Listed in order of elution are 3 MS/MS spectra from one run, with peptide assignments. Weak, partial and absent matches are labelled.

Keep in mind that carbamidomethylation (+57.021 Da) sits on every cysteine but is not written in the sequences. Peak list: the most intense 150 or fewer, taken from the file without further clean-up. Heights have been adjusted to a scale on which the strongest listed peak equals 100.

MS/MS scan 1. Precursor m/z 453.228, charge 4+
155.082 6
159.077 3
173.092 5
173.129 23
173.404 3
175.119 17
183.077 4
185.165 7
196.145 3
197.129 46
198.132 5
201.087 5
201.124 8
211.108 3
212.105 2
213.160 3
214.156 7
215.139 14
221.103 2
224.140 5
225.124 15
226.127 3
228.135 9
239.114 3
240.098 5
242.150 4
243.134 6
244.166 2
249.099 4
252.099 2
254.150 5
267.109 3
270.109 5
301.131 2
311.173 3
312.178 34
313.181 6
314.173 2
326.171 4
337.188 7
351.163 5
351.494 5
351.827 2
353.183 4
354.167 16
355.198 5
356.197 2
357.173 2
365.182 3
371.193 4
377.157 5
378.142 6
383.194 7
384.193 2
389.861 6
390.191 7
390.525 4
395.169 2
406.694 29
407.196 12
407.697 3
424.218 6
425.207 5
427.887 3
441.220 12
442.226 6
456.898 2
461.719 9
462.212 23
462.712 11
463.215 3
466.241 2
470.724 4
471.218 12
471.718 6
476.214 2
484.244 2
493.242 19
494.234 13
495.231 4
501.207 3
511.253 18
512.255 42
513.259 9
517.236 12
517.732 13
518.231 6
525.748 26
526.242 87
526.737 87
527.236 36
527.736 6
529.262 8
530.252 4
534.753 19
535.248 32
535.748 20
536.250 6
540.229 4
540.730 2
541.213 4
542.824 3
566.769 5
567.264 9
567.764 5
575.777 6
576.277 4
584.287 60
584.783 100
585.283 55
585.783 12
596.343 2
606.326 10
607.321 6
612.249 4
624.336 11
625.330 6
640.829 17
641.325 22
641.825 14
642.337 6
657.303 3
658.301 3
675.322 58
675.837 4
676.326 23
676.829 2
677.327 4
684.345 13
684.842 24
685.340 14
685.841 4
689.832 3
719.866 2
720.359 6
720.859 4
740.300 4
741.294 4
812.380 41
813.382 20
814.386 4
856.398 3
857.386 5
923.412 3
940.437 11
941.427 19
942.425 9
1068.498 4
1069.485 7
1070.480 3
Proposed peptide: QLEASLVQ[Deamidated]QHYAEHR (more likely than not, 65%); QLEASLVQQ[Deamidated]HYAEHR (less likely, 35%)
Interpreted peaks under the best match: y1 175.119, y2 312.178, y3 441.220, y4 512.255, y5 675.322, y6 812.380, y6++ 406.694, y7 940.437, y7++ 470.724, y8 1069.485, y8++ 535.248, y9++ 584.783, y9+++ 390.191, y10++ 641.325, y10+++ 427.887, y11++ 684.842, y11+++ 456.898, y12++ 720.359, b2 242.150, b3 371.193, b5 529.262, b6 642.337, y4-NH3 495.231, y5-H2O 657.303, y5-NH3 658.301, y7-NH3 923.412, y7-H2O++ 461.719, y7-NH3++ 462.212, y8-H2O++ 526.242, y8-NH3++ 526.737, y9-H2O++ 575.777, y11-H2O++ 675.837, b2-H2O 224.140, b2-NH3 225.124, b3-H2O 353.183, b3-NH3 354.167, b4-H2O 424.218, b4-NH3 425.207, b5-H2O 511.253, b6-H2O 624.336, a2 214.156, AS internal 159.077, EA-CO internal 173.092, SL-CO internal 173.129, EA-H2O internal 183.077, LV-CO internal 185.165, EA internal 201.087, SL internal 201.124, LV internal 213.160, LE-CO internal 215.139, EH-CO internal 239.114, LE internal 243.134, EH-H2O internal 249.099, EH internal 267.109, HY internal 301.131, LEA internal 314.173, Q[Deamidated]QH internal 395.169, VQ[Deamidated]QH internal 494.234, HYAE internal 501.207, b2-NH3 isotope 226.127, y2 isotope 313.181, y9+++ isotope 390.525, y6++ isotope 407.196, y6++ 2nd isotope 407.697, y3 isotope 442.226, y7-NH3++ isotope 462.712, y7-NH3++ 2nd isotope 463.215, y4 isotope 513.259, y8-NH3++ isotope 527.236, y8-NH3++ 2nd isotope 527.736, y8++ isotope 535.748, y8++ 2nd isotope 536.250, y9-H2O++ isotope 576.277, y9++ isotope 585.283, y9++ 2nd isotope 585.783, y10++ isotope 641.825, y5 isotope 676.326, y5 2nd isotope 677.327, y11++ isotope 685.340, y11++ 2nd isotope 685.841, y12++ isotope 720.859, y6 isotope 813.382, y6 2nd isotope 814.386, y8 isotope 1070.480

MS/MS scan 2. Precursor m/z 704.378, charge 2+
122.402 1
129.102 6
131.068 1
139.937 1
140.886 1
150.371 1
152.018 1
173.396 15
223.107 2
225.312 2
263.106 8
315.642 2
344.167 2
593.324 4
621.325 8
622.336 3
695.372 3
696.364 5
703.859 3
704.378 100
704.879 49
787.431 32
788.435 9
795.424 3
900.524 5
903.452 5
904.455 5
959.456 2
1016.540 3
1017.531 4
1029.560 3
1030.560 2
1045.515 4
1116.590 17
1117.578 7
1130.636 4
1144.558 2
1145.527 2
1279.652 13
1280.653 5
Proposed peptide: KYSEIPTVQ[Deamidated]SVR (more likely than not, 80%)
Interpreted peaks: y7 787.431, y8 900.524, y9 1029.560, y10 1116.590, y11 1279.652, b5 621.325, prec-H2O++ 695.372, prec++ 704.378, prec++ isotope 704.879, y7 isotope 788.435, y9 isotope 1030.560, y11 isotope 1280.653

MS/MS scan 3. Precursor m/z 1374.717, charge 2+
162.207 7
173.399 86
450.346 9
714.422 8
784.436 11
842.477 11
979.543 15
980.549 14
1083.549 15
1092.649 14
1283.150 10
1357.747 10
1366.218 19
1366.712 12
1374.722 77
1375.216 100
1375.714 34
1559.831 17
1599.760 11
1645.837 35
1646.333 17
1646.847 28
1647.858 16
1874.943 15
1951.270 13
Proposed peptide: ALGIENLYDISAMTYLHQLNQALR picked at isotope +1 (about even, 60%)
Interpreted peaks: y6 714.422, y7 842.477, y8 979.543, y14 1645.837, y8 isotope 980.549, y14 isotope 1646.847, y14 2nd isotope 1647.858

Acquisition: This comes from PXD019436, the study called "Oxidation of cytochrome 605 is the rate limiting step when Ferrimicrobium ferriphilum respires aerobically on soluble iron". The sample originates from Ferrimicrobium acidiphilum DSM 19497. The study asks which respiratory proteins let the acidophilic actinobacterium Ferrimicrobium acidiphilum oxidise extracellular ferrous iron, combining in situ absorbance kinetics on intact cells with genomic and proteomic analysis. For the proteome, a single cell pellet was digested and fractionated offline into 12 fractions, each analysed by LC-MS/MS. Sample details: run type: fraction series; strain: DSM 19497; material: cells; fraction: basic reverse phase fraction 06. Digestion protease: trypsin. Instrument = Orbitrap Fusion; fragmentation = HCD.